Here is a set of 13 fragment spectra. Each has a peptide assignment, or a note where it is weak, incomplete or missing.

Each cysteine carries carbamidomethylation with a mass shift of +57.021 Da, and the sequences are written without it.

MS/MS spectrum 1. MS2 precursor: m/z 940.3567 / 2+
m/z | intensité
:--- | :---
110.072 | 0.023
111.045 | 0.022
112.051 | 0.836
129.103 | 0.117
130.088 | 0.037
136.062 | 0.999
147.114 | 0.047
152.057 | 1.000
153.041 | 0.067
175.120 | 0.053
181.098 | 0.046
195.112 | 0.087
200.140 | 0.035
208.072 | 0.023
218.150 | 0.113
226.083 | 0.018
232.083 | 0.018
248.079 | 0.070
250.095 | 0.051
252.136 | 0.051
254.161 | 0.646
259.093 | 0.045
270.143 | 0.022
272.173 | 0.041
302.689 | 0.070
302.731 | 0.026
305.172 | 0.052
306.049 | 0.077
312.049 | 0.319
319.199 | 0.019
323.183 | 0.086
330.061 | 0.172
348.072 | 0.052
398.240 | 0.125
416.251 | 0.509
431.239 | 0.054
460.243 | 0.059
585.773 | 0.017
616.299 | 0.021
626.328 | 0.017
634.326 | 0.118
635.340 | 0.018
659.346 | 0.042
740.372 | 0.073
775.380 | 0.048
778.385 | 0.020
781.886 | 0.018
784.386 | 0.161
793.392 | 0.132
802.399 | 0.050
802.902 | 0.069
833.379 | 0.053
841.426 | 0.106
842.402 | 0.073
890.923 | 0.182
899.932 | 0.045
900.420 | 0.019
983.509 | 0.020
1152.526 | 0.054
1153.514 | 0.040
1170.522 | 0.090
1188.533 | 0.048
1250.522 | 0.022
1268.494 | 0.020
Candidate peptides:
1. RPS[Phospho]HSS[Phospho]ELS[Phospho]GADPTAK 0.45
2. RPS[Phospho]HS[Phospho]SELS[Phospho]GADPTAK 0.35
3. RPSHS[Phospho]S[Phospho]ELS[Phospho]GADPTAK 0.10
4. RPS[Phospho]HS[Phospho]S[Phospho]ELSGADPTAK 0.10
These differ only in where the modification sits.
Assigned peaks (top candidate): 147.114 = y1 +K; 218.150 = y2 +A; 319.199 = y3 +T; 416.251 = y4 +P; 659.346 = y7 +GAD; 254.161 = b2 +RP; 129.103 = y1-H2O; 130.088 = y1-NH3; 200.140 = y2-H2O; 398.240 = y4-H2O; 323.183 = b3-H3PO4; 460.243 = b4-H3PO4; 252.136 = PTA-H2O internal; 270.143 = PTA internal; 110.072 = H immonium

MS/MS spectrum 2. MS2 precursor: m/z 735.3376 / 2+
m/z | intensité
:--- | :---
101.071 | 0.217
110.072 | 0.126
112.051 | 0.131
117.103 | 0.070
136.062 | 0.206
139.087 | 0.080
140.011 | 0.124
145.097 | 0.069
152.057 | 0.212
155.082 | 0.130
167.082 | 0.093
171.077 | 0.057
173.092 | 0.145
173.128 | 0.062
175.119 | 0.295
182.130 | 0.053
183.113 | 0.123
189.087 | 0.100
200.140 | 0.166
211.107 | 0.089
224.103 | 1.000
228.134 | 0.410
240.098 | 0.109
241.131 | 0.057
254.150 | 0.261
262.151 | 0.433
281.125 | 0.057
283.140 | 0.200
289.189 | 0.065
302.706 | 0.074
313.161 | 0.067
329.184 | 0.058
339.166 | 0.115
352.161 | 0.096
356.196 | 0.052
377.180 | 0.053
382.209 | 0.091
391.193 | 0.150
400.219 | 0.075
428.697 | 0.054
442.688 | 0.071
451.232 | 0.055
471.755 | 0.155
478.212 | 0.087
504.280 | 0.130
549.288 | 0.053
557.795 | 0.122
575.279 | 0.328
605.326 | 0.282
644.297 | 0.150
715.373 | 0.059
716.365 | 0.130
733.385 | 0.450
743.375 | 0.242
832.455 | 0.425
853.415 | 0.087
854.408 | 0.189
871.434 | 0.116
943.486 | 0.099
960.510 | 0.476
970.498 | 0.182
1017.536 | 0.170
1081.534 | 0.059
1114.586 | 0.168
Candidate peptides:
1. TSS[Phospho]PGQVQTLESR 0.90
2. TS[Phospho]SPGQVQTLESR 0.05
These differ only in where the modification sits.
Assigned peaks (top candidate): 175.119 = y1 +R; 262.151 = y2 +S; 391.193 = y3 +E; 504.280 = y4 +L; 605.326 = y5 +T; 733.385 = y6 +Q; 832.455 = y7 +V; 960.510 = y8 +Q; 1017.536 = y9 +G; 1114.586 = y10 +P; 557.795 = y10++; 189.087 = b2 +TS; 715.373 = y6-H2O; 716.365 = y6-NH3; 943.486 = y8-NH3; 471.755 = y8-H2O++; 549.288 = y10-NH3++; 171.077 = b2-H2O; 283.140 = PGQ internal; 329.184 = VQT internal; 356.196 = QVQ internal; 382.209 = PGQV internal; 101.071 = Q immonium

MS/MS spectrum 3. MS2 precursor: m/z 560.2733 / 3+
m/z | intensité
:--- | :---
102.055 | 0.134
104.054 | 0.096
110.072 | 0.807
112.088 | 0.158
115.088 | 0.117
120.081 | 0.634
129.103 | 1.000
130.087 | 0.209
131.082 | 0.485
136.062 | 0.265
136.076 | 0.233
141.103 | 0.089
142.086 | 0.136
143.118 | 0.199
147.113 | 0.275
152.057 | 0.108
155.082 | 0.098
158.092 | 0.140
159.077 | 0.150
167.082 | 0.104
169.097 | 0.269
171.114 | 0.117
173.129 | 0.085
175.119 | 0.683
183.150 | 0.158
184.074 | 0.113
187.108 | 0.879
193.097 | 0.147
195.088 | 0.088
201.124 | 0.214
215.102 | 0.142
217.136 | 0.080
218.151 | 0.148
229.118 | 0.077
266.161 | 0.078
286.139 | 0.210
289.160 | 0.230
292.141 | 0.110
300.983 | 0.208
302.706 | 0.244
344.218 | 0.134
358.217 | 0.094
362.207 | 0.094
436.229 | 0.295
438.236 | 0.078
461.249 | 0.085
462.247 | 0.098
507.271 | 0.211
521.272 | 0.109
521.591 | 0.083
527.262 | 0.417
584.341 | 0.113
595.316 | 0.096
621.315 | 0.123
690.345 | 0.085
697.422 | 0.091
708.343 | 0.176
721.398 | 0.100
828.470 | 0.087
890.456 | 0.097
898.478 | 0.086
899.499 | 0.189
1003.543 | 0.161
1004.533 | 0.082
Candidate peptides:
1. SAPGHKLS[Phospho]ISNAFGGR 0.90
2. SAPGHKLSIS[Phospho]NAFGGR 0.05
These differ only in where the modification sits.
Assigned peaks (top candidate): 175.119 = y1 +R; 289.160 = y3 +GG; 436.229 = y4 +F; 507.271 = y5 +A; 621.315 = y6 +N; 708.343 = y7 +S; 159.077 = b2 +SA; 158.092 = y1-NH3; 690.345 = y7-H2O; 890.456 = y9-H3PO4; 1003.543 = y10-H3PO4; 131.082 = a2; 292.141 = PGH internal; 110.072 = H immonium; 112.088 = R-NH3 immonium; 120.081 = F immonium; 1004.533 = y10-H3PO4 isotope

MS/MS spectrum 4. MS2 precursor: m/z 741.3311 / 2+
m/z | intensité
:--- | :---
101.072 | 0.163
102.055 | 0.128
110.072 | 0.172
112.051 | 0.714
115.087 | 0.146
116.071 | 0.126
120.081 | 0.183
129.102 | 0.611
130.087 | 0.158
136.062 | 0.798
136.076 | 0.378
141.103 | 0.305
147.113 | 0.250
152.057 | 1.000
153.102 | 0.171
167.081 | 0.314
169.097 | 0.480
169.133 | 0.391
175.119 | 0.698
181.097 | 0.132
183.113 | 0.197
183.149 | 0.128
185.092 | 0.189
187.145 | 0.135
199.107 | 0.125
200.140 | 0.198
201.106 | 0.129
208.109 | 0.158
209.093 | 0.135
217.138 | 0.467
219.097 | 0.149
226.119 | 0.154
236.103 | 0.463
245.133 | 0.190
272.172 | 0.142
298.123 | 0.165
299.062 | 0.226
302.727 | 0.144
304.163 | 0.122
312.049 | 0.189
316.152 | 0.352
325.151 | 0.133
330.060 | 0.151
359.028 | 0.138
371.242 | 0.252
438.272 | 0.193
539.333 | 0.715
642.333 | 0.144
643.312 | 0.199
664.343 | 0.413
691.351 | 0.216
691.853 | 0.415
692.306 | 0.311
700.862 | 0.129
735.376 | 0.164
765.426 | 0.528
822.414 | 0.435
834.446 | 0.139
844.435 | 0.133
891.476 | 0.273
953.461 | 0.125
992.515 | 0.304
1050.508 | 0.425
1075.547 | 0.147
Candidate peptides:
1. IMM[Oxidation]TGS[Phospho]PEPAPVR 0.95
Assigned peaks: 175.119 = y1 +R; 371.242 = y3 +PV; 539.333 = y5 +PA; 765.426 = y7 +PE; 245.133 = b2 +IM; 834.446 = y8-H3PO4; 891.476 = y9-H3PO4; 992.515 = y10-H3PO4; 217.138 = a2; 102.055 = E immonium

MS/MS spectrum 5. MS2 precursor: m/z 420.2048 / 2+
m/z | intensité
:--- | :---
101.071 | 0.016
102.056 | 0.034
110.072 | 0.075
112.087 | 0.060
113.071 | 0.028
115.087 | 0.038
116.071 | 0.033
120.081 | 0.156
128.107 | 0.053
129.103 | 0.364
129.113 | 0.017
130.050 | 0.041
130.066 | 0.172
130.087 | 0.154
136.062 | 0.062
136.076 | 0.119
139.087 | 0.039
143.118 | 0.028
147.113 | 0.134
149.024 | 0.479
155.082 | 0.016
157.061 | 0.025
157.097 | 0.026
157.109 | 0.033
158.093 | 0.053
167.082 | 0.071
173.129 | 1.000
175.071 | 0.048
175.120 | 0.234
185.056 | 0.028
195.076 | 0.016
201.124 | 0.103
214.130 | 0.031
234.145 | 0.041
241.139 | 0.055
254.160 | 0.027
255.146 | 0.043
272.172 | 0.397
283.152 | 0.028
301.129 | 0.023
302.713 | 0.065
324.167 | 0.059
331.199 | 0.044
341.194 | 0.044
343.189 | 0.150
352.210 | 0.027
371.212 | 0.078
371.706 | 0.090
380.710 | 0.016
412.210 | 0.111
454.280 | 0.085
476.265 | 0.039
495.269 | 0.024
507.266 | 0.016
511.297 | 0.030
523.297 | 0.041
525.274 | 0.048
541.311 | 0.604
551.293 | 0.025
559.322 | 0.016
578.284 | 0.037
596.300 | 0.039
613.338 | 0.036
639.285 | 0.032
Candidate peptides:
1. LSISS[Phospho]PR 0.95
Assigned peaks: 175.120 = y1 +R; 272.172 = y2 +P; 639.285 = y5 +ISS[Phospho]; 201.124 = b2 +LS; 157.109 = y1-H2O; 158.093 = y1-NH3; 254.160 = y2-H2O; 255.146 = y2-NH3; 341.194 = y3-H3PO4; 541.311 = y5-H3PO4; 173.129 = a2; 371.212 = p-H3PO4++; 112.087 = R-NH3 immonium; 129.113 = R immonium

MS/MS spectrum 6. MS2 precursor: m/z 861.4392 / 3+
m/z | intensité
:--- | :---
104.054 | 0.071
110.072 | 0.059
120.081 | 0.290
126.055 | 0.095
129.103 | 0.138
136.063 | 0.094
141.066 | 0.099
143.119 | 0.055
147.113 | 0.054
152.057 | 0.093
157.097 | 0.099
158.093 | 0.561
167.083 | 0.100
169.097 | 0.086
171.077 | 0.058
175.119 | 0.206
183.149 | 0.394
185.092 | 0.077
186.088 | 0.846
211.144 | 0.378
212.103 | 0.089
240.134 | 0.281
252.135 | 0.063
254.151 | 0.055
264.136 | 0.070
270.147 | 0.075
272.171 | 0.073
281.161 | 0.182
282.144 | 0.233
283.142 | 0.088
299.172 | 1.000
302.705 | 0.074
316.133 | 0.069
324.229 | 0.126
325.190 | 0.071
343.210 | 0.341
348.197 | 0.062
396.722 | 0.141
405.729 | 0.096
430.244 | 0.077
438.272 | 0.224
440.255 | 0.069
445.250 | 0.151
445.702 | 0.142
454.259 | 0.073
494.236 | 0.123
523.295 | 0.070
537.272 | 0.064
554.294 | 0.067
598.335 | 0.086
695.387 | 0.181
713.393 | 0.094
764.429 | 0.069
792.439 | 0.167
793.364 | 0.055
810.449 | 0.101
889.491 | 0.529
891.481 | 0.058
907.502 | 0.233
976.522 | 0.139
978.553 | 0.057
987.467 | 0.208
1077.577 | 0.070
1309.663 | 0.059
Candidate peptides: no reliable match

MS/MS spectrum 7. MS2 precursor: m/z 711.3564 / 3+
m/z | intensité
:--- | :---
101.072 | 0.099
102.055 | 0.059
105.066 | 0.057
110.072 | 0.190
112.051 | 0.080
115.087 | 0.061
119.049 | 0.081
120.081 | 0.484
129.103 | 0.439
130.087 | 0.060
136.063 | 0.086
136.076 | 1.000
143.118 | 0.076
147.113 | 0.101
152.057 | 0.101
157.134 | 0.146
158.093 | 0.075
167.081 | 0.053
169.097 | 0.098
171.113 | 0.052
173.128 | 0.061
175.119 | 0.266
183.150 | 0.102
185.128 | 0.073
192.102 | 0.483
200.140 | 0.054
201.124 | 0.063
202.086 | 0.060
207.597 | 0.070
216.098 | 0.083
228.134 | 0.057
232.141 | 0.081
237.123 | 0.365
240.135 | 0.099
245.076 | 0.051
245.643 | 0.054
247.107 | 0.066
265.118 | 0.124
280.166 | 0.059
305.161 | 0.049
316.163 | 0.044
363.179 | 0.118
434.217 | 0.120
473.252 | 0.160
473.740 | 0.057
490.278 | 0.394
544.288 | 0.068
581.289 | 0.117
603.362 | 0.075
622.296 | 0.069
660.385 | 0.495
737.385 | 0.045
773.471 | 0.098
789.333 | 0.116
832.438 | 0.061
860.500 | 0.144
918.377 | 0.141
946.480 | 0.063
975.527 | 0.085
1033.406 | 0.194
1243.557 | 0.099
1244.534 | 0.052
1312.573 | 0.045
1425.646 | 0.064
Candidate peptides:
1. ALSSGHS[Phospho]PLNLDSLGLPAFR 0.65
2. ALSS[Phospho]GHSPLNLDSLGLPAFR 0.15
3. ALS[Phospho]SGHSPLNLDSLGLPAFR 0.15
These differ only in where the modification sits.
Assigned peaks (top candidate): 175.119 = y1 +R; 490.278 = y4 +PAF; 245.643 = y4++; 603.362 = y5 +L; 660.385 = y6 +G; 773.471 = y7 +L; 860.500 = y8 +S; 975.527 = y9 +D; 185.128 = b2 +AL; 158.093 = y1-NH3; 305.161 = y2-NH3; 473.252 = y4-NH3; 622.296 = b7-H3PO4; 832.438 = b9-H3PO4; 946.480 = b10-H3PO4; 473.740 = b10-H3PO4++; 157.134 = a2; 316.163 = PAF internal; 110.072 = H immonium; 120.081 = F immonium

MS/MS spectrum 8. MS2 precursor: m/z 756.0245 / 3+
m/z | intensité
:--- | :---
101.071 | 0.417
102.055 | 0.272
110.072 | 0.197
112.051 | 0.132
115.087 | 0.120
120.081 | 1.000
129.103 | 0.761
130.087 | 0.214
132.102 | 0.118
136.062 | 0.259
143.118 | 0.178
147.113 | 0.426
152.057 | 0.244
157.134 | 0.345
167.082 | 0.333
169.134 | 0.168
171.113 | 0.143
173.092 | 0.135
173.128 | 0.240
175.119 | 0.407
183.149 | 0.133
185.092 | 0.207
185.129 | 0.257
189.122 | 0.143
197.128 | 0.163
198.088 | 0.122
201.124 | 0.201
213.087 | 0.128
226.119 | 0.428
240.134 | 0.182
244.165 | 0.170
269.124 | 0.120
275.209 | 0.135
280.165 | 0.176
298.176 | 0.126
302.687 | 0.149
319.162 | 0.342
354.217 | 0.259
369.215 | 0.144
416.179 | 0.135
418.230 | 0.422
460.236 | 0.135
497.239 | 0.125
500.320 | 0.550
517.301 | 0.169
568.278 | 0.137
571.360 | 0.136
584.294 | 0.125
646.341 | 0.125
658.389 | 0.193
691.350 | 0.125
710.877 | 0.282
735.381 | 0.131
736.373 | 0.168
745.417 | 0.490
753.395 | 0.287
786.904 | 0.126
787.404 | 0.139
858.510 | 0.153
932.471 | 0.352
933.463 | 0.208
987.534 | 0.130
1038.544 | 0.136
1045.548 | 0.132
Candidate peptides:
1. LAQS[Phospho]FTSTDFTELSSAPQKK 0.40
2. LAQSFTS[Phospho]TDFTELSSAPQKK 0.20
3. LAQSFTSTDFT[Phospho]ELSSAPQKK 0.15
4. LAQSFT[Phospho]STDFTELSSAPQKK 0.15
These differ only in where the modification sits.
Assigned peaks (top candidate): 147.113 = y1 +K; 275.209 = y2 +K; 500.320 = y4 +PQ; 571.360 = y5 +A; 658.389 = y6 +S; 745.417 = y7 +S; 858.510 = y8 +L; 987.534 = y9 +E; 185.129 = b2 +LA; 129.103 = y1-H2O; 130.087 = y1-NH3; 157.134 = a2; 354.217 = PQK internal; 101.071 = Q immonium; 102.055 = E immonium; 120.081 = F immonium

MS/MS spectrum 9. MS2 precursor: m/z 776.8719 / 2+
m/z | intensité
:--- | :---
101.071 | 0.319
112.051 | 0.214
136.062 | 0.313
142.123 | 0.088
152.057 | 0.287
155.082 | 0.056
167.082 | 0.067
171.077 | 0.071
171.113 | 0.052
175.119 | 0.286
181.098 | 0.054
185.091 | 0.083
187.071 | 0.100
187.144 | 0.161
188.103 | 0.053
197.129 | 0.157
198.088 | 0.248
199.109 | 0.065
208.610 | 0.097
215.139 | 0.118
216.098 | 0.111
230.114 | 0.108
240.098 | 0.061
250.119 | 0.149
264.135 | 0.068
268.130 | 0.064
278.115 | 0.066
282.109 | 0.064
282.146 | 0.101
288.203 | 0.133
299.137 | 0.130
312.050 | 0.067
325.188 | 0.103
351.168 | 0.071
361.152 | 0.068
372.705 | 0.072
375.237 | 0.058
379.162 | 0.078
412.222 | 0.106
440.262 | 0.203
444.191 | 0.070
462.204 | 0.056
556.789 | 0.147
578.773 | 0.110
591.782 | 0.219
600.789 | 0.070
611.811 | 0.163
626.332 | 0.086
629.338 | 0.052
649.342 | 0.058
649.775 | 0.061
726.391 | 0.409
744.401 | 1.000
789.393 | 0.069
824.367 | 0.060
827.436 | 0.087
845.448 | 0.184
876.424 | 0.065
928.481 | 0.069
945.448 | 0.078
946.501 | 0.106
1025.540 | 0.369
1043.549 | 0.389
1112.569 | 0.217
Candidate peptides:
1. LTQS[Phospho]PTTPSNASIR 0.99
Assigned peaks: 175.119 = y1 +R; 288.203 = y2 +I; 375.237 = y3 +S; 744.401 = y7; 372.705 = y7++; 845.448 = y8 +T; 946.501 = y9 +T; 1043.549 = y10 +P; 215.139 = b2 +LT; 629.338 = y6-H2O; 726.391 = y7-H2O; 827.436 = y8-H2O; 928.481 = y9-H2O; 1025.540 = y10-H2O; 1112.569 = y11-H3PO4; 556.789 = y11-H3PO4++; 197.129 = b2-H2O; 325.188 = b3-H2O; 412.222 = b4-H3PO4; 187.144 = a2; 167.082 = PS-H2O internal; 171.113 = PT-CO internal; 181.098 = PT-H2O internal; 185.091 = PS internal; 199.109 = PT internal; 230.114 = TQ internal; 299.137 = PSN internal; 101.071 = Q immonium

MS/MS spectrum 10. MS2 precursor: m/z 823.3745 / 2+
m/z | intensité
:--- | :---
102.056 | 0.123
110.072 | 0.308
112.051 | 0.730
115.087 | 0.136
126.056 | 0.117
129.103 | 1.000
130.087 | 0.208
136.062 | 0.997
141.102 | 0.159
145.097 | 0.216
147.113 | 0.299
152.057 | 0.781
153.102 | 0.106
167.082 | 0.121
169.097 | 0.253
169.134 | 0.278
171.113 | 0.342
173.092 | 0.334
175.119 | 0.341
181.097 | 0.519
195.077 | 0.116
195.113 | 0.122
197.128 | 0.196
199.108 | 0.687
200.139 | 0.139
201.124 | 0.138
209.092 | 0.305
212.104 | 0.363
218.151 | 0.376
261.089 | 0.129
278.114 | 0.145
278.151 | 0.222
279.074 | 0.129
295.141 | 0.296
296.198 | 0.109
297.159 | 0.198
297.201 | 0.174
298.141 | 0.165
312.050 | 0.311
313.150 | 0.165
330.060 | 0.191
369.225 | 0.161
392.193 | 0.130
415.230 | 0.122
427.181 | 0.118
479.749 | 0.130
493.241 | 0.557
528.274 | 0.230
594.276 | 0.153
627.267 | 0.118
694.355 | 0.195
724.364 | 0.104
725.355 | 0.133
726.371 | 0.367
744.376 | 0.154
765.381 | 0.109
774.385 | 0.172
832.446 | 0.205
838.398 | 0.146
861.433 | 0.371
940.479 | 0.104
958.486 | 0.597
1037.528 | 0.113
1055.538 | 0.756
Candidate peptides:
1. TPNPT[Phospho]PPPGLSSSDAK 0.90
2. T[Phospho]PNPTPPPGLSSSDAK 0.10
These differ only in where the modification sits.
Assigned peaks (top candidate): 147.113 = y1 +K; 218.151 = y2 +A; 594.276 = y6; 861.433 = y9 +PGL; 958.486 = y10 +P; 479.749 = y10++; 1055.538 = y11 +P; 528.274 = y11++; 199.108 = b2 +TP; 313.150 = b3 +N; 129.103 = y1-H2O; 130.087 = y1-NH3; 200.139 = y2-H2O; 201.124 = y2-NH3; 940.479 = y10-H2O; 1037.528 = y11-H2O; 181.097 = b2-H2O; 295.141 = b3-H2O; 392.193 = b4-H2O; 493.241 = b5-H3PO4; 171.113 = a2; 774.385 = p-H3PO4++

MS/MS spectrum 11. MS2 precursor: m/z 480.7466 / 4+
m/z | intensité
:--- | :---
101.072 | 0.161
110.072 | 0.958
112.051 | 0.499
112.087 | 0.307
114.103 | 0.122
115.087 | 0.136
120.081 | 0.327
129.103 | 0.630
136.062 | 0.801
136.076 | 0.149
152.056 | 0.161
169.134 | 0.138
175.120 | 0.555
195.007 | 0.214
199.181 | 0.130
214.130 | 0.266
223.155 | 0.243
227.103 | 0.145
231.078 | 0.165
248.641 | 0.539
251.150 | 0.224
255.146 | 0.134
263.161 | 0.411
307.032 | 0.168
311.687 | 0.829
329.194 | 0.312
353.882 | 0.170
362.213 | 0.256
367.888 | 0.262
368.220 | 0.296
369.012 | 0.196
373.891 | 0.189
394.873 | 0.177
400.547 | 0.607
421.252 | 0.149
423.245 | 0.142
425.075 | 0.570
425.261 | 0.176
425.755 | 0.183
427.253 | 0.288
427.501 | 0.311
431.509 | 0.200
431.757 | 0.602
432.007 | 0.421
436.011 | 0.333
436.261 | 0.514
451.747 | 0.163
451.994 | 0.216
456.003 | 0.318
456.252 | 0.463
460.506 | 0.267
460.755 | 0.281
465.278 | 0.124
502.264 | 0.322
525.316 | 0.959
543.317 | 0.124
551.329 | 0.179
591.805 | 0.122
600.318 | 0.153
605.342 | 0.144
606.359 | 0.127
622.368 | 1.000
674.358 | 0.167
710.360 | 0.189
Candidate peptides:
1. RNRS[Phospho]PLRRT[Phospho]PPVGPR picked at isotope +1 0.99
Assigned peaks: 175.120 = y1 +R; 329.194 = y3 +GP; 525.316 = y5 +PV; 263.161 = y5++; 622.368 = y6 +P; 311.687 = y6++; 427.253 = b3 +RNR; 214.130 = b3++; 255.146 = y2-NH3; 605.342 = y6-NH3; 248.641 = b4-H3PO4++; 431.757 = b7-H3PO4++; 600.318 = b9-H3PO4++; 456.003 = p-H3PO4++++; 112.087 = R-NH3 immonium; 456.252 = p-H3PO4++++ isotope

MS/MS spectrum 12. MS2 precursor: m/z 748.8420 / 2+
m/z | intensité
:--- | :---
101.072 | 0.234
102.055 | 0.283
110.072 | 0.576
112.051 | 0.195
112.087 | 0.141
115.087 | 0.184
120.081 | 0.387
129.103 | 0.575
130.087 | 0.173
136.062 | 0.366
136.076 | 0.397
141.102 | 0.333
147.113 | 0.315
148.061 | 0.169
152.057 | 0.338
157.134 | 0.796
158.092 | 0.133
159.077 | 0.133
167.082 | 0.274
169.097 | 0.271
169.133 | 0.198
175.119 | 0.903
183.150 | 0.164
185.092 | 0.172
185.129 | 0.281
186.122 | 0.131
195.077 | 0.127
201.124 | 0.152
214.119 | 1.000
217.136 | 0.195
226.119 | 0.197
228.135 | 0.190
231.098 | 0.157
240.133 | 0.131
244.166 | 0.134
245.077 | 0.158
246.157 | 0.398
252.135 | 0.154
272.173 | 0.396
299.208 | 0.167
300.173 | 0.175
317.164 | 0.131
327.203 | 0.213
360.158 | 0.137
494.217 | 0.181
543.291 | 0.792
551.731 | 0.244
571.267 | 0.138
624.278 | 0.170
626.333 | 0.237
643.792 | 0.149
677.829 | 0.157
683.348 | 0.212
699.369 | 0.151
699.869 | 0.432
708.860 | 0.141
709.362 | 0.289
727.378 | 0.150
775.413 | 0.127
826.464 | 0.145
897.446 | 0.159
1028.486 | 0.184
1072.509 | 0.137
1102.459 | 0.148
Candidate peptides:
1. GGVIMDVTT[Phospho]PAEAR 0.90
2. GGVIMDVT[Phospho]TPAEAR 0.05
These differ only in where the modification sits.
Assigned peaks (top candidate): 175.119 = y1 +R; 246.157 = y2 +A; 543.291 = y5 +PAE; 214.119 = b3 +GGV; 327.203 = b4 +I; 158.092 = y1-NH3; 626.333 = y6-H3PO4; 727.378 = y7-H3PO4; 1072.509 = y10-H3PO4; 186.122 = a3; 299.208 = a4; 360.158 = IMD internal; 102.055 = E immonium; 112.087 = R-NH3 immonium

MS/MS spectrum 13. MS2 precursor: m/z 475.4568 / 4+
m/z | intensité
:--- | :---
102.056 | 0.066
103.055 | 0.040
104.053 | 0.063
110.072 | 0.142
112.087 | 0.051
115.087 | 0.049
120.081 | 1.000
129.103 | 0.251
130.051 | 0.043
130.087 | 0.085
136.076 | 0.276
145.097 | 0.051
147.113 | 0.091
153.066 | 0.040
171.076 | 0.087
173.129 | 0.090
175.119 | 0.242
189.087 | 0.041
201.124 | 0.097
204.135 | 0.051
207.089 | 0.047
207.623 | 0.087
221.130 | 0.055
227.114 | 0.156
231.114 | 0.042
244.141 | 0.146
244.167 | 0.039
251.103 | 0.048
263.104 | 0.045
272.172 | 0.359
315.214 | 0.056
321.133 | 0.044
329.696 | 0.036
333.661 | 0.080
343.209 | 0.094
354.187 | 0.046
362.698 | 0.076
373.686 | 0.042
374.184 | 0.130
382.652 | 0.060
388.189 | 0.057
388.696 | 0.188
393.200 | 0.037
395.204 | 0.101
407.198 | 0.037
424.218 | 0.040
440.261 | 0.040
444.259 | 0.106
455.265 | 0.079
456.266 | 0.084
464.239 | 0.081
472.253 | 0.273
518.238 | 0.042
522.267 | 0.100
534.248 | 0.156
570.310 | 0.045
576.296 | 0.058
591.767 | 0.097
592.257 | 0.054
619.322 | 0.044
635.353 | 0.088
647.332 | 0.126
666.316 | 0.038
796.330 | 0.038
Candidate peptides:
1. SRVEFDDYYRES[Phospho]PR 0.99
Assigned peaks: 175.119 = y1 +R; 272.172 = y2 +P; 244.141 = b2 +SR; 343.209 = b3 +V; 472.253 = b4 +E; 619.322 = b5 +F; 395.204 = y6-H3PO4++; 534.248 = y8-H3PO4++; 591.767 = y9-H3PO4++; 227.114 = b2-NH3; 315.214 = a3; 444.259 = a4; 263.104 = FD internal; 102.056 = E immonium; 112.087 = R-NH3 immonium; 120.081 = F immonium; 136.076 = Y immonium

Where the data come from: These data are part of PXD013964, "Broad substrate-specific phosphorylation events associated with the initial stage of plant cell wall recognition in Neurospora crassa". This sample is of Neurospora crassa origin. Measured on Q Exactive.